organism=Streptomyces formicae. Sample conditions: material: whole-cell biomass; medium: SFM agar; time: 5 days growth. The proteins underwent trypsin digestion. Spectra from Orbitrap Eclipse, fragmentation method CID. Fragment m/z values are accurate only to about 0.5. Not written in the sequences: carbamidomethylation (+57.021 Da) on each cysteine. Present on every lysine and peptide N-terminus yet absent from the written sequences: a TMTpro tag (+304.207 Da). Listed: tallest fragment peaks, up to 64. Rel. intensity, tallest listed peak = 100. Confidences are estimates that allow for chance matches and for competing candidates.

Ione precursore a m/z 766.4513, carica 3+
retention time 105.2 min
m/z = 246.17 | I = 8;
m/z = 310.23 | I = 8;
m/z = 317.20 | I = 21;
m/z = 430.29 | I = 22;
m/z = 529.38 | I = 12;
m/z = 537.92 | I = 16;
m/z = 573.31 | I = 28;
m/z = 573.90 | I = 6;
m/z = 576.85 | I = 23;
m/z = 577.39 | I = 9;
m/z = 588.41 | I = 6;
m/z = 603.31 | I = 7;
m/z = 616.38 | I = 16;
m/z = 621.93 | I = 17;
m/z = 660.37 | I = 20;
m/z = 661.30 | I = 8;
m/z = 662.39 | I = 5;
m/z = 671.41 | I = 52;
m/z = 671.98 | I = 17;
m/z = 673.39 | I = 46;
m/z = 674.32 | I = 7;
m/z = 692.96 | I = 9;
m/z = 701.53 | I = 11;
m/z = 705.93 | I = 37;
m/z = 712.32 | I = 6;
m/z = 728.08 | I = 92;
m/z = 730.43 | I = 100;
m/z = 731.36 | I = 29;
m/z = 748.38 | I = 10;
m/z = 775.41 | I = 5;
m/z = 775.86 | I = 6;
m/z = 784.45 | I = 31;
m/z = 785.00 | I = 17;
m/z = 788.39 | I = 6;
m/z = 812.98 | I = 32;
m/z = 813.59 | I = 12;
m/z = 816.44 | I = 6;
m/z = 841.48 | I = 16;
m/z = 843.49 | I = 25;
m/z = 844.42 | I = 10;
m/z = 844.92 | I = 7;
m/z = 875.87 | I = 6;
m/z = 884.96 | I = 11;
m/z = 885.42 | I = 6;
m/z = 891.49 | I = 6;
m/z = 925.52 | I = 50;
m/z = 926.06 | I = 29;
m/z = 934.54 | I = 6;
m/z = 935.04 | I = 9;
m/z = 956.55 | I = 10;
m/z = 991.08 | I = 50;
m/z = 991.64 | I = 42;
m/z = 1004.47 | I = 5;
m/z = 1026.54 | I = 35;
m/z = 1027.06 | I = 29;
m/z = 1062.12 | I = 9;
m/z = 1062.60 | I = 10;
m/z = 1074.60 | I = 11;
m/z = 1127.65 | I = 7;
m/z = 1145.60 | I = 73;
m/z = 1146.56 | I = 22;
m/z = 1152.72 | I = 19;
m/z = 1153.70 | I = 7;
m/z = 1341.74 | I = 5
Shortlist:
1. LGLLDEEAPVLLGGSVLAAR (99%)
Elemental formula: C97[13C]7H178N24[15N]2O31
Monoisotopic mass: 2296.3327 Da
Precursor mass error: -0.3 ppm
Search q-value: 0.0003
Fragment annotation:
y2 246.17
y3 317.20
y4 430.29
y5 529.38
b7++ 537.92
b8++ 573.31
y12++ 576.85
b3 588.41
y13-H2O++ 603.31
y6 616.38
b9++ 621.93
b10++ 671.41
y7 673.39
y7 iso1 674.32
b4 701.53
y8-H2O 712.32
b11++ 728.08
y8 730.43
y8 iso1 731.36
b12-H2O++ 775.41
b12++ 784.45
b13++ 812.98
b5 816.44
b14++ 841.48
y9 843.49
y9 iso1 844.42
b15++ 884.96
b16-H2O++ 925.52
b16++ 935.04
y10 956.55
b17++ 991.08
b18++ 1026.54
b19++ 1062.60
b7 1074.60
b8-H2O 1127.65
b8 1145.60
b8 iso1 1146.56
y12 1152.72
y12 iso1 1153.70
b10 1341.74